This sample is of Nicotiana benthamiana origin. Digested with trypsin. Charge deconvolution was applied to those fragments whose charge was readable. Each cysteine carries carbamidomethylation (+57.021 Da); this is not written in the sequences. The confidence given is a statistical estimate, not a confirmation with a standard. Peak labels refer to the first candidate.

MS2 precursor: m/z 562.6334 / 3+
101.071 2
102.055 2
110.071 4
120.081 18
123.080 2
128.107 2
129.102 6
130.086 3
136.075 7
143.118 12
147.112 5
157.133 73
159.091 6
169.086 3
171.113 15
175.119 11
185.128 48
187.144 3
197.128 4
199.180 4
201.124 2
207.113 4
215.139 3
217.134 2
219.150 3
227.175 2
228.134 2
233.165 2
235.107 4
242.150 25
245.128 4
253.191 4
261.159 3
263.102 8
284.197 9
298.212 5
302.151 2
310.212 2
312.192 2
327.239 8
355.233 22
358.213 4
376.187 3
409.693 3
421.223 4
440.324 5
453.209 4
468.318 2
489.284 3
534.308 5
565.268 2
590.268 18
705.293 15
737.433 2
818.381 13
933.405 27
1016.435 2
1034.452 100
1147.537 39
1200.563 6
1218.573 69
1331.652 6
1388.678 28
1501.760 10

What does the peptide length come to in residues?
Residue count: 15.

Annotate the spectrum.
110.071 -> immonium H | 136.075 -> immonium Y | 143.118 -> int(LG-CO) | 157.133 -> a2 | 171.113 -> int(LG) | 175.119 -> y1 | 185.128 -> b2 | 187.144 -> int(IT-CO) | 197.128 -> int(IT-H2O) | 199.180 -> int(LL-CO) | 215.139 -> int(IT) | 227.175 -> int(LL) | 242.150 -> int(GIA) | 284.197 -> int(LLG) | 298.212 -> b3 | 327.239 -> a4 | 355.233 -> b4 | 409.693 -> y6(2+) | 440.324 -> a5 | 453.209 -> y3 | 468.318 -> b5 | 565.268 -> y9-H2O(2+) | 590.268 -> y4 | 705.293 -> y5 | 818.381 -> y6 | 933.405 -> y7 | 1016.435 -> y8-H2O | 1034.452 -> y8 | 1147.537 -> y9 | 1200.563 -> y10-H2O | 1218.573 -> y10 | 1331.652 -> y11 | 1388.678 -> y12 | 1501.760 -> y13

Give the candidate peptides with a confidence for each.
ALLGIAITDIDHYDR [very high]

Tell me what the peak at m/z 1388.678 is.
The annotation at m/z 1388.678 is y12, which stands for the last 12 residues (GIAITDIDHYDR), charge 1+.

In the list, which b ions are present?
b2, b3, b4 and b5.

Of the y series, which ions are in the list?
y1, y3, y4, y5, y6, y7, y8, y9, y10, y11, y12 and y13.